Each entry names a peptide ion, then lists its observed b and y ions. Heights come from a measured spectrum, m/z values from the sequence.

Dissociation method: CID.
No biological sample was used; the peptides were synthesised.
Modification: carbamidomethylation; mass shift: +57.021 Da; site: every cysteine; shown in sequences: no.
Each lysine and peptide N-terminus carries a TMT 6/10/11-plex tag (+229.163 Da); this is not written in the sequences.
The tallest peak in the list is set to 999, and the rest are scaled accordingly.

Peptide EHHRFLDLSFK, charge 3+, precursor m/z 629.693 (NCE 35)
248.639 = 10 [b2(2+)]
359.213 = 90 [b1]
376.276 = 160 [y1]
395.220 = 40 [b4(2+)]
468.754 = 40 [b5(2+)]
496.272 = 70 [b2]
523.344 = 160 [y2]
525.296 = 80 [b6(2+)]
582.809 = 999 [b7(2+)]
610.376 = 240 [y3]
633.331 = 10 [b3]
639.351 = 50 [b8(2+)]
682.867 = 40 [b9(2+)]
696.404 = 40 [y9(2+)]
723.460 = 599 [y4]
756.401 = 60 [b10(2+)]
764.933 = 130 [y10(2+)]
838.487 = 130 [y5]
951.571 = 20 [y6]
1098.640 = 30 [y7]
1164.611 = 20 [b7]

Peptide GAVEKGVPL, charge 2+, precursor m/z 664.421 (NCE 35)
229.155 = 20 [y2]
358.229 = 10 [b2]
457.297 = 10 [b3]
472.302 = 40 [b5(2+)]
500.813 = 220 [b6(2+)]
550.347 = 999 [b7(2+)]
586.340 = 40 [b4]
598.874 = 20 [b8(2+)]
742.502 = 20 [y5]
871.545 = 10 [y6]
943.598 = 10 [b5]
1000.619 = 10 [b6]
1099.688 = 50 [b7]

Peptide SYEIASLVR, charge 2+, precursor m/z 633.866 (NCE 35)
274.187 = 40 [y2]
317.202 = 210 [b1]
387.271 = 50 [y3]
474.303 = 180 [y4]
480.266 = 160 [b2]
545.341 = 210 [y5]
609.308 = 999 [b3]
658.425 = 729 [y6]
722.392 = 480 [b4]
787.467 = 260 [y7]
793.429 = 490 [b5]
880.461 = 629 [b6]
950.531 = 420 [y8]
993.545 = 410 [b7]
1092.614 = 539 [b8]

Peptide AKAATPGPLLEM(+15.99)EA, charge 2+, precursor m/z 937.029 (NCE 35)
301.207 = 10 [b1]
366.133 = 40 [y3]
495.176 = 10 [y4]
528.334 = 60 [b7(2+)]
576.861 = 20 [b8(2+)]
608.260 = 50 [y5]
633.403 = 340 [b9(2+)]
658.465 = 80 [b2]
689.945 = 470 [b10(2+)]
729.502 = 100 [b3]
754.466 = 729 [b11(2+)]
786.929 = 20 [y13(2+)]
800.539 = 280 [b4]
818.396 = 80 [y7]
827.984 = 280 [b12(2+)]
875.418 = 50 [y8]
892.505 = 559 [b13(2+)]
901.587 = 999 [b5]
972.471 = 460 [y9]
1055.661 = 130 [b7]
1073.518 = 90 [y10]
1144.555 = 10 [y11]
1265.798 = 130 [b9]
1378.882 = 130 [b10]
1507.925 = 70 [b11]